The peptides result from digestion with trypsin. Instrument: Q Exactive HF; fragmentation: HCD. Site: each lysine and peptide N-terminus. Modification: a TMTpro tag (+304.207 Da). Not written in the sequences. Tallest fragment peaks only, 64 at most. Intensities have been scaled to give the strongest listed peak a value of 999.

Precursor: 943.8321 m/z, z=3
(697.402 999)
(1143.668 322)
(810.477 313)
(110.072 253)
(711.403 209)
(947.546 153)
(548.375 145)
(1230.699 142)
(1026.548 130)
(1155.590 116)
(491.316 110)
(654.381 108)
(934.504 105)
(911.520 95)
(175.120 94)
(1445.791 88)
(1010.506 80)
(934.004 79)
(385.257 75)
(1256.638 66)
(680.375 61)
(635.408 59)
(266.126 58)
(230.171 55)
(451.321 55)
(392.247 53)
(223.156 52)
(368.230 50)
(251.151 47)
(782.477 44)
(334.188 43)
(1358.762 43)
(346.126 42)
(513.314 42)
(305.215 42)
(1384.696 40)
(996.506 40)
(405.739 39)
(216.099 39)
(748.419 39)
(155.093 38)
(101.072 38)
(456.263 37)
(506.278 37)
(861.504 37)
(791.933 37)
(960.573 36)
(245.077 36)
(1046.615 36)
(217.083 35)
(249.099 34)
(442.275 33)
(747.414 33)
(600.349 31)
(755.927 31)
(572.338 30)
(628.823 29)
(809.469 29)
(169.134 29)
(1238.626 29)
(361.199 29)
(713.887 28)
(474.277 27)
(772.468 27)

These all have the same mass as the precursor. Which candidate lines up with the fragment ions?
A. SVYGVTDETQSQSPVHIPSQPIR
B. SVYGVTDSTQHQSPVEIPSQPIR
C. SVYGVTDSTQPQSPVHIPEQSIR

A; SVYGVTDETQSQSPVHIPSQPIR. b and y ions with a match: 24 for A, 14 for B and 9 for C.

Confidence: very high, 99%
Assigned peaks:
ion	m/z
y6+	697.402
y10+	1143.668
b5+	810.477
imm. H	110.072
b4+	711.403
y8+	947.546
y11+	1230.699
b7+	1026.548
b8+	1155.590
b2+	491.316
b3+	654.381
b6+	911.520
y1+	175.120
y13+	1445.791
b16++	1010.506
y3+	385.257
b9+	1256.638
y6-NH3+	680.375
b1+	392.247
int HI-CO	223.156
y3-NH3+	368.230
int HI	251.151
a5+	782.477
int PVH	334.188
y12+	1358.762
int TDE	346.126
y4+	513.314
tag ion	305.215
b10+	1384.696
int QS	216.099
imm. Q	101.072
int DE	245.077
y9+	1046.615
int TD	217.083
y5+	600.349
y10++	572.338
b9-H2O+	1238.626
y8++	474.277